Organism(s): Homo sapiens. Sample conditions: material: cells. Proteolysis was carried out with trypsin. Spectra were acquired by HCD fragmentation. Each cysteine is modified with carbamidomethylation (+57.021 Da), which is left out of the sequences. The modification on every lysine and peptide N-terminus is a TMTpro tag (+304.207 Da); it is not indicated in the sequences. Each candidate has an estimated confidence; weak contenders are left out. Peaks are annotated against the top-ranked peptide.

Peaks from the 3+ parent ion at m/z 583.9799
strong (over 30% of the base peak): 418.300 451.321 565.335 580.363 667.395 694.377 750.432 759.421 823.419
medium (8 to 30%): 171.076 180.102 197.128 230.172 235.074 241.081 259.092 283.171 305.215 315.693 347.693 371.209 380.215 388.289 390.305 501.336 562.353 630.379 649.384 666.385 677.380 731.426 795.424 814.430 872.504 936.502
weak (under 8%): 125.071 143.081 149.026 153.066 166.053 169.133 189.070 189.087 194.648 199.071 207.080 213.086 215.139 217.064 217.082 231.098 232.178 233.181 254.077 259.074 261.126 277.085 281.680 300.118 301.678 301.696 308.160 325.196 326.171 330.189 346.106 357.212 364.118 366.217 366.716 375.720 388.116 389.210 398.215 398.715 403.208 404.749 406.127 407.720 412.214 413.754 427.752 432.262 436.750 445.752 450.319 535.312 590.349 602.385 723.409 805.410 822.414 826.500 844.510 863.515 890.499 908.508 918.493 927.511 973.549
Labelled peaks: 823.419 b4; 667.395 y3; 451.321 y1; 694.377 b3; 418.300 b1; 565.335 b2; 759.421 b4-CH4SO; 580.363 y2; 750.432 y4-CH4SO; 630.379 b3-CH4SO; 936.502 b5; 814.430 y4; 795.424 a4; 259.092 int. EE; 305.215 intact tag; 501.336 b2-CH4SO; 649.384 y3-H2O; 241.081 int. EE-H2O; 562.353 y2-H2O; 666.385 a3; 235.074 int. M[+15.9949]S; 872.504 b5-CH4SO; 390.305 a1; 908.508 a5; 207.080 int. M[+15.9949]S-CO; 189.087 int. SE-CO; 398.715 y4-H2O^2+; 261.126 int. IM[+15.9949]; 277.085 int. M[+15.9949]E; 863.515 y5-CH4SO; 217.082 int. SE; 918.493 b5-H2O; 281.680 y2-H2O^2+; 199.071 int. SE-H2O; 805.410 b4-H2O; 407.720 y4^2+; 325.196 y3-H2O^2+; 217.064 int. M[+15.9949]S-H2O; 364.118 int. M[+15.9949]SE; 375.720 y4-CH4SO^2+; 406.127 int. M[+15.9949]EE; 259.074 int. M[+15.9949]E-H2O; 231.098 int. EE-CO; 927.511 y5; 346.106 int. M[+15.9949]SE-H2O; 388.116 int. M[+15.9949]EE-H2O
Leading candidate: LM[+15.9949]EEIM[+15.9949]SEK - 0.99
Modifications: oxidation on M2 and oxidation on M6
Theoretical neutral mass: 1748.9186 Da
Explained intensity: 74%
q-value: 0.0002
Protein's organism: Homo sapiens
Observed mass: 1748.918 Da